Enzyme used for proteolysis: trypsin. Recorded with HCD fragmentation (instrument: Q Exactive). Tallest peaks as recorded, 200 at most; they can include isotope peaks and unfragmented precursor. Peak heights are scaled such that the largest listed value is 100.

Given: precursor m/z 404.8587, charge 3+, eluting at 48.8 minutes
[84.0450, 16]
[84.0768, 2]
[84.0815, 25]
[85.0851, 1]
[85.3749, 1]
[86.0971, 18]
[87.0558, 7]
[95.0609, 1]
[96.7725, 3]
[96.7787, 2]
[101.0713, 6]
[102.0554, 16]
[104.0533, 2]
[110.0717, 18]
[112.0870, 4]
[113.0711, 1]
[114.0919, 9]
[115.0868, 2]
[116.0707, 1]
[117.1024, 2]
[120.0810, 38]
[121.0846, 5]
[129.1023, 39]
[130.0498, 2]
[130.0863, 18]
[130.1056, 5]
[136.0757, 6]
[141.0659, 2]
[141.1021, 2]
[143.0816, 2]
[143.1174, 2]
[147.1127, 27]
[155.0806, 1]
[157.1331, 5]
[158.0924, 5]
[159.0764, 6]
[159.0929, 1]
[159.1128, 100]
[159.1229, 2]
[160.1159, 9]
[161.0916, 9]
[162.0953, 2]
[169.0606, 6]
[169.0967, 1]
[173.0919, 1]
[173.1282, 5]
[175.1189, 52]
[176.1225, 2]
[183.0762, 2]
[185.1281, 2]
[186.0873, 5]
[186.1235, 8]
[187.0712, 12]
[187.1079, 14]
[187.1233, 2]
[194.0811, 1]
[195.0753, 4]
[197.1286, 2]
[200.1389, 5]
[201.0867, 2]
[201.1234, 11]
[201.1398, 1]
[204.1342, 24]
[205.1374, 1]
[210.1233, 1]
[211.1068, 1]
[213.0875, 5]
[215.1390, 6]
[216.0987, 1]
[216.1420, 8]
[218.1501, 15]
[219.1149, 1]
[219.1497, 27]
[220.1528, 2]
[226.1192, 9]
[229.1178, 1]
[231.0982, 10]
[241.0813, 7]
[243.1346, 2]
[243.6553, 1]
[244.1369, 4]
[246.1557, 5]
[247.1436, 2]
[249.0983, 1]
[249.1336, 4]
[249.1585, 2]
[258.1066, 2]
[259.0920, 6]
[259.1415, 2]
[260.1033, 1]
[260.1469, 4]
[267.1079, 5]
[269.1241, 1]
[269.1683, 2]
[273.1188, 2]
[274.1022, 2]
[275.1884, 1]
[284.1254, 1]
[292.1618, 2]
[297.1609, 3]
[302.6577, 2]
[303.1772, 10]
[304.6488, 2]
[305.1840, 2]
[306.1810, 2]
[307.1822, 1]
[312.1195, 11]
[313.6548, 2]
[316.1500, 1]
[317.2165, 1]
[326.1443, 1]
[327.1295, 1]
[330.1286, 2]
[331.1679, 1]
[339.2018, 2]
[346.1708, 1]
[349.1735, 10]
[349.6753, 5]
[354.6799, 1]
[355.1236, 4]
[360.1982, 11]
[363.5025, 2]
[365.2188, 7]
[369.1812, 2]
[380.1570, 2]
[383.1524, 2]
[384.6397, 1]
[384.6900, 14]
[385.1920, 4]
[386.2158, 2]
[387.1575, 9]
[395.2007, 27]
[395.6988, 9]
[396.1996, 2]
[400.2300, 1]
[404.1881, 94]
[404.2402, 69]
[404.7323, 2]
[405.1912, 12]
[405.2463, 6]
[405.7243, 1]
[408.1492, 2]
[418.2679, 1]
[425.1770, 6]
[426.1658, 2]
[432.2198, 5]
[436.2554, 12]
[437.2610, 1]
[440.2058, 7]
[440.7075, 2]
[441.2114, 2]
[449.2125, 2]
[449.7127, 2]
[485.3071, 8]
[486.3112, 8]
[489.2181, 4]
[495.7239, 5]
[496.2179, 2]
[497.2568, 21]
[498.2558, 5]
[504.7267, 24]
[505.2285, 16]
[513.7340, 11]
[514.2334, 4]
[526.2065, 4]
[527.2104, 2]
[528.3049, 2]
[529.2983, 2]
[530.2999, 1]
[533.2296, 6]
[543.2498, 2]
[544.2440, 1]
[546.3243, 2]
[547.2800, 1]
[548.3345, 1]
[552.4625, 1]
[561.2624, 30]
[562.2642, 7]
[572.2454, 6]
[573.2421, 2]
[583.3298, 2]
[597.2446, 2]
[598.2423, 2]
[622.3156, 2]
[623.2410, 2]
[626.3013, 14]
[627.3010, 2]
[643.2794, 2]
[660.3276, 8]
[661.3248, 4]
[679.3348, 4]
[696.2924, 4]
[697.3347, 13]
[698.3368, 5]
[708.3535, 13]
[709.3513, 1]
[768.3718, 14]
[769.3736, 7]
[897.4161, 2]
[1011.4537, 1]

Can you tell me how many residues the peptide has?
Residue count: 11.

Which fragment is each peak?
[(175.12, "y1 +R"), (246.16, "y2 +A"), (360.20, "y3 +N"), (497.26, "y4 +H"), (249.13, "y4++"), (626.30, "y5 +E"), (313.65, "y5++"), (697.33, "y6 +A"), (349.17, "y6++"), (768.37, "y7 +A"), (384.69, "y7++"), (897.42, "y8 +E"), (449.21, "y8++"), (201.12, "b2 +SL"), (316.15, "b3 +D"), (158.09, "y1-NH3"), (304.65, "y5-H2O++"), (679.33, "y6-H2O"), (440.21, "y8-H2O++"), (173.13, "a2"), (387.16, "int. DEAA"), (84.05, "Imm-E-H2O"), (86.10, "Imm-L/I"), (87.06, "Imm-N"), (102.06, "Imm-E"), (110.07, "Imm-H"), (112.09, "Imm-R-NH3"), (159.09, "y1-NH3 13C"), (176.12, "y1 13C"), (349.68, "y6++ 13C"), (385.19, "y7++ 13C"), (440.71, "y8-H2O++ 13C"), (441.21, "y8-H2O++ 13C2"), (449.71, "y8++ 13C"), (498.26, "y4 13C"), (627.30, "y5 13C"), (698.34, "y6 13C"), (769.37, "y7 13C")]

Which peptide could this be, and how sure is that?
SLDEAAEHNAR (firm, 99%)

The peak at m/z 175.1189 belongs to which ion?
At m/z 175.1189: y1, corresponding to the last residue (R), charge 1+.

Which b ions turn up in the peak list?
b2 and b3.

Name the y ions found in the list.
y1, y2, y3, y4, y5, y6, y7 and y8.

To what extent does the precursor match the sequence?
Using the theoretical m/z of 404.8583, one obtains an error of +1.0 ppm.